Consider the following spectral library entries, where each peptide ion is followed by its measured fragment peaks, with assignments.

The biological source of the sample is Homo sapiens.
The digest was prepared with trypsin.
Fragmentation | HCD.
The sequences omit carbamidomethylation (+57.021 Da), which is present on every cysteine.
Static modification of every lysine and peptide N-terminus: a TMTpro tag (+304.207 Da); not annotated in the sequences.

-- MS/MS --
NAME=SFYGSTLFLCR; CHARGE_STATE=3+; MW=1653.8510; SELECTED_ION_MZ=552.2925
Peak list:
1584.716;0.04,
953.486;0.10 (y8),
929.470;0.09 (b6-H2O),
917.461;0.07,
896.468;0.04 (y7),
860.447;0.04,
846.432;0.07 (b5),
828.422;0.11 (b5-H2O),
818.440;0.03 (a5),
810.419;0.03,
809.430;0.07 (y6),
806.908;0.03,
759.399;0.25 (b4),
708.384;0.22 (y5),
702.376;0.12 (b3),
674.385;0.08 (a3),
595.300;0.68 (y4),
539.315;0.65 (b2),
521.307;0.06 (b2-H2O),
511.322;0.14 (a2),
508.341;0.05,
451.320;0.06,
448.233;0.22 (y3),
431.204;0.04 (y3-NH3),
392.247;0.25 (b1),
335.149;0.09 (y2),
318.122;0.15 (y2-NH3),
305.214;0.08 (cleaved tag),
266.150;0.03,
261.160;0.05 (internal LF),
233.164;0.08 (internal LF-CO),
230.171;0.07,
227.749;0.12,
203.059;0.04,
187.144;0.08,
175.118;0.13 (y1),
171.076;0.05,
158.091;0.04 (y1-NH3),
136.075;1.00 (imm Y),
120.081;0.28 (imm F)
Match confidence: firm

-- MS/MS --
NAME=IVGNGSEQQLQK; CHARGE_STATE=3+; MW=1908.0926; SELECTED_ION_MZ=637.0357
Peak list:
1089.587;0.10 (b8),
961.527;0.30 (b7),
943.515;0.07 (b7-H2O),
933.532;0.07 (a7),
932.499;0.08,
832.484;0.25 (b6),
815.466;0.11 (b6-NH3),
814.473;0.15 (b6-H2O),
804.442;0.11,
803.498;0.08 (y4-NH3),
745.452;0.24 (b5),
692.463;0.34 (y3),
688.431;0.20 (b4),
675.398;0.23,
579.379;0.53 (y2),
574.388;0.18 (b3),
564.404;0.16,
562.352;0.27 (y2-NH3),
560.372;0.20,
517.367;0.41 (b2),
461.305;0.18,
451.321;1.00 (y1),
442.274;0.06,
418.299;0.52 (b1),
398.735;0.07,
390.305;0.13 (a1),
388.289;0.11,
373.231;0.16,
351.129;0.08,
305.215;0.20 (cleaved tag),
258.109;0.07 (internal EQ),
257.124;0.12 (internal QQ),
240.098;0.37 (internal EQ-H2O),
239.114;0.09,
230.171;0.15,
217.082;0.07 (internal SE),
199.071;0.06 (internal SE-H2O),
197.128;0.06,
146.092;0.08,
110.071;0.38
Match confidence: firm

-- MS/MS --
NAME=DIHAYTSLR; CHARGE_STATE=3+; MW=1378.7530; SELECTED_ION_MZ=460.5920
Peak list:
1077.490;0.07,
798.401;0.07,
759.456;0.06,
710.380;0.30 (y6),
682.357;0.06,
639.345;0.26 (y5),
533.324;0.29 (b2),
507.274;0.07,
420.242;0.46 (b1),
369.846;0.06,
335.696;0.15 (b3^2),
305.216;0.08 (cleaved tag),
292.665;0.06,
271.177;0.08 (y2-NH3),
251.150;0.08 (internal IH),
229.503;0.05,
227.747;0.32,
207.644;0.05,
186.816;0.05,
175.119;0.19 (y1),
174.364;0.05,
158.092;0.06 (y1-NH3),
153.703;0.06,
110.076;0.07,
110.071;1.00 (imm H)
Match confidence: firm

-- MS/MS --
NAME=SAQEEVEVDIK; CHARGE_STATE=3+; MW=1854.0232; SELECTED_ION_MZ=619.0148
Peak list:
1077.536;0.07 (b7),
948.496;0.07 (b6),
907.542;0.04 (y5),
906.439;0.04,
849.427;0.44 (b5),
821.432;0.05 (a5),
778.500;0.08 (y4),
720.385;0.24 (b4),
679.432;0.21 (y3),
661.466;0.02,
601.400;0.14,
591.342;0.23 (b3),
564.405;0.17 (y2),
558.356;0.02,
557.410;0.03,
548.374;0.18,
508.343;0.02,
480.311;0.03,
463.285;0.13 (b2),
451.321;1.00 (y1),
425.218;0.06,
392.247;0.05 (b1),
388.289;0.03,
360.697;0.08,
352.113;0.03,
305.216;0.07 (cleaved tag),
296.176;0.03,
259.092;0.06 (internal EE),
241.081;0.07 (internal EE-H2O),
233.181;0.03,
230.171;0.08,
229.118;0.06 (internal EV),
211.108;0.03 (internal EV-H2O),
201.123;0.08 (internal EV-CO),
183.113;0.04,
175.119;0.02,
169.097;0.02,
141.102;0.03,
136.075;0.04,
110.071;0.09
Match confidence: firm